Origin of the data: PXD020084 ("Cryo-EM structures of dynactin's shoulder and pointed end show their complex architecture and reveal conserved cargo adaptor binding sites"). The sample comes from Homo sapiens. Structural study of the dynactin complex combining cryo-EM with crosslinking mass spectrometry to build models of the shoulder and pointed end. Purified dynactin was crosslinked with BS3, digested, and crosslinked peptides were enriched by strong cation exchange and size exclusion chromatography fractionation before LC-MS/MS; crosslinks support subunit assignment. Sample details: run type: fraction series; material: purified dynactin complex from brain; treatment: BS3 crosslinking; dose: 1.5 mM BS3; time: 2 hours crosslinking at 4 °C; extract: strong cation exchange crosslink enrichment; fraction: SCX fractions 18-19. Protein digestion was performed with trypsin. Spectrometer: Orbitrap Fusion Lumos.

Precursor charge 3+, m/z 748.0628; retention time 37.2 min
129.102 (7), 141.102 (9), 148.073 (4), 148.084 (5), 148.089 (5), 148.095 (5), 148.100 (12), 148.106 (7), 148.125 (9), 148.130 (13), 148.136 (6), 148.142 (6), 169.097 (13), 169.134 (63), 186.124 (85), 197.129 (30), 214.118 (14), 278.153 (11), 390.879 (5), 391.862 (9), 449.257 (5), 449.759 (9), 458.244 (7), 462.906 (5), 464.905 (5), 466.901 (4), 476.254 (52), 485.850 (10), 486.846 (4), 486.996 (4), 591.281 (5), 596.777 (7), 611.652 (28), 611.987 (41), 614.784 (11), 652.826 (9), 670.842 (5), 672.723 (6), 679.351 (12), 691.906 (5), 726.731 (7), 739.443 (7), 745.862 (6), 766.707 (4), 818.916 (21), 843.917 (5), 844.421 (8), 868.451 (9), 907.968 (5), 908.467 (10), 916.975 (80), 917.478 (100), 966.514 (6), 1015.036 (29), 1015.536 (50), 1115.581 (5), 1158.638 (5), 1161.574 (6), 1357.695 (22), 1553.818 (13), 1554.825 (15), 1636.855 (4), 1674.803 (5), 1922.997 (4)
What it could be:
1. NVPVPVYC(cam)RPLVEKDPTMK: 90%
Matched intensity: 50%; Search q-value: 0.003; Organism: Homo sapiens; Neutral mass: 2241.167 Da; Order taken from the database: N1-V2, Y7-K14, P16-T17, M18-K19
Marked peaks: 278.153 is y(2)+, 476.254 is y(4)+, 591.281 is y(5)+, 818.916 is y(13)++, 868.451 is y(14)++, 916.975 is y(15)++, 966.514 is y(16)++, 1015.036 is y(17)++, 214.118 is b(2)+, 129.102 is y(1)-H2O+, 458.244 is y(4)-H2O+, 907.968 is y(15)-H2O++, 908.467 is y(15)-NH3++, 186.124 is a(2)+, 917.478 is y(15)++ iso1, 1015.536 is y(17)++ iso1